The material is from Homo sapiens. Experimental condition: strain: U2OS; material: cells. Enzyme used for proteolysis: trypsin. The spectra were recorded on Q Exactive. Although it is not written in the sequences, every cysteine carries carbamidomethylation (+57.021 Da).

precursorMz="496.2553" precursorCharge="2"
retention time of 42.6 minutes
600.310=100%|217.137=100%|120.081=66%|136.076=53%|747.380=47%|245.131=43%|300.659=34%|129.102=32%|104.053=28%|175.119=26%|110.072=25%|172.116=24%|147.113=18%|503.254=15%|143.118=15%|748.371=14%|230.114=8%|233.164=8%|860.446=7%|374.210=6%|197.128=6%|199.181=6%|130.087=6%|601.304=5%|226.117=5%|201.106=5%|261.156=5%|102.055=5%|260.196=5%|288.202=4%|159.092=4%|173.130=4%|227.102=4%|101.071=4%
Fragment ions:
101.071  Imm-Q
102.055  Imm-E
104.053  Imm-M
120.081  Imm-F
175.119  y1
217.137  a2
227.102  int(PE)
245.131  b2
300.659  y5++
374.210  y3
503.254  y4
600.310  y5
747.380  y6
860.446  y7
Interpretation: MLFPEAQR
Conf.: very strong
Calculated monoisotopic mass: 990.4957 Da
Precursor mass error: +0.4 ppm
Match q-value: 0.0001
From protein: Dimethyladenosine transferase 1, mitochondrial (TFB1M, Q8WVM0)
Protein positions: 266-273
Taxon: Homo sapiens
Order taken from the database: A6-Q7